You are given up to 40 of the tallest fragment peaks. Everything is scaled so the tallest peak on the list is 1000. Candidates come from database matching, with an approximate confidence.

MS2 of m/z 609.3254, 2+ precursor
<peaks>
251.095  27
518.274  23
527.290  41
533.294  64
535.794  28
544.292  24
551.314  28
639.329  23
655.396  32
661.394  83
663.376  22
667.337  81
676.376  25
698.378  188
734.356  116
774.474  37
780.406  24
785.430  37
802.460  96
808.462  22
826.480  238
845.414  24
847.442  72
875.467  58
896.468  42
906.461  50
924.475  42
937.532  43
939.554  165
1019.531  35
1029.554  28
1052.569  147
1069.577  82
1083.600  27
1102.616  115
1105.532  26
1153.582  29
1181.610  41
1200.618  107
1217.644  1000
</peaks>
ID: DYLKFKEKF - 99%
PTMs: none
Formula: C60H88N12O15
Matched intensity: 63%
Cleavages seen: 7 of 8
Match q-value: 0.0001
Measured neutral mass: 1216.636 Da
Peak annotations:
518.274 b8-17^2
551.314 y4
667.337 b5
698.378 y5
808.462 y6-18
826.480 y6
896.468 a7
906.461 b7-18
924.475 b7
939.554 y7
1052.569 b8
1102.616 y8
1217.644 p

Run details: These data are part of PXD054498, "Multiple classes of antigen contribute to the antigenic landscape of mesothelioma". The sample originates from Homo sapiens. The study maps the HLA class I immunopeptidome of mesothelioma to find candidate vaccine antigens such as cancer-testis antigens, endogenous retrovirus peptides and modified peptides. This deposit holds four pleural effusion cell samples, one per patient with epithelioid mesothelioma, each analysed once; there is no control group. Sample conditions: material: pleural effusion cells; clinical group: epithelioid malignant pleural mesothelioma; extract: HLA class I peptides (W6/32 immunoprecipitation). Undigested sample; no protease applied. The experiment used Bruker Daltonics timsTOF series as its mass spectrometer.